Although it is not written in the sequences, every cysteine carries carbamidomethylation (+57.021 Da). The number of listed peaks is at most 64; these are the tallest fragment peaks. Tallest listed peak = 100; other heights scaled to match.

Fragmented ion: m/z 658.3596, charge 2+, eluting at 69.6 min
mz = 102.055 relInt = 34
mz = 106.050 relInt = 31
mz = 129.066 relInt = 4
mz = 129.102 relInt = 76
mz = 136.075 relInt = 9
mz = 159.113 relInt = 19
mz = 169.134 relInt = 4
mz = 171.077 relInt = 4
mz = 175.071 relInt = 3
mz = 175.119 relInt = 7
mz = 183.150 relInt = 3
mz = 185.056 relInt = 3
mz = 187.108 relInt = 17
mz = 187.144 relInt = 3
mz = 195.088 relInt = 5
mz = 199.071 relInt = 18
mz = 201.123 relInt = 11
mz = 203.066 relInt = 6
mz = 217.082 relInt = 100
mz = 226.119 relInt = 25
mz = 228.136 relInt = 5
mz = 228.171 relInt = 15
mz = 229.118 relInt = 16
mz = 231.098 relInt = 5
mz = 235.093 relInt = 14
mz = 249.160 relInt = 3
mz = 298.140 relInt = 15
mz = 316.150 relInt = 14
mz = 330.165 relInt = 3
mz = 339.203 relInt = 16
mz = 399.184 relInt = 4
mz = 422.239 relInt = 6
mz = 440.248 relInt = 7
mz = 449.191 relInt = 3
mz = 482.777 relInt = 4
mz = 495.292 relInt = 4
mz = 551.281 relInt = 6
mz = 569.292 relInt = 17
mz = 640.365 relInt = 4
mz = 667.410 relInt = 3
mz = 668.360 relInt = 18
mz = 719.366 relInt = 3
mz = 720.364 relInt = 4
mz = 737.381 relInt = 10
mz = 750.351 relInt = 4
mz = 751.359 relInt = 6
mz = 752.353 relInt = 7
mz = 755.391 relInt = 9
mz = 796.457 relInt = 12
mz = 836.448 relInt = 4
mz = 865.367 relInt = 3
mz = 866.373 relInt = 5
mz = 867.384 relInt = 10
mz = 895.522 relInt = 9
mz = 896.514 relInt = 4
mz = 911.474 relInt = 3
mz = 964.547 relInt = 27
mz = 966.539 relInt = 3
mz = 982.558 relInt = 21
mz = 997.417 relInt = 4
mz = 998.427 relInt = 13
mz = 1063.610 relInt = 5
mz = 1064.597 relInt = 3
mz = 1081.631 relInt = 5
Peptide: VKPQLTEVSVES 99%
PTMs: none
Molecular formula: C57H98N14O21
Monoisotopic mass: 1314.7031 Da
Cleavages seen: 8 of 11
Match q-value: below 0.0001
Neutral mass: 1314.705 Da
Residues the ladder does not order: V1-K2, P3-L5
Peak assignments: y1 at 106.050, y2 at 235.093, y7 at 750.351, b2 at 228.171, b6 at 667.410, b7 at 796.457, b8 at 895.522, b9 at 982.558, b10 at 1081.631, y2-H2O at 217.082, y3-H2O at 316.150, b9-H2O at 964.547, b9-H2O++ at 482.777, b10-H2O at 1063.610, b10-NH3 at 1064.597, internal-TEV at 330.165, internal-PQL at 339.203, internal-PQLT at 440.248, internal-PQLTE at 569.292, internal-PQLTEV at 668.360, imm E at 102.055

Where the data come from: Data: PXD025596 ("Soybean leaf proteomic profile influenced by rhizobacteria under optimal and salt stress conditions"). The sample is from Glycine max. Experimental condition: material: leaf; setting: growth chamber, vermiculite; time: 28 days after planting. Proteins were cut into peptides with trypsin. Measurements were performed with Q Exactive HF as the instrument.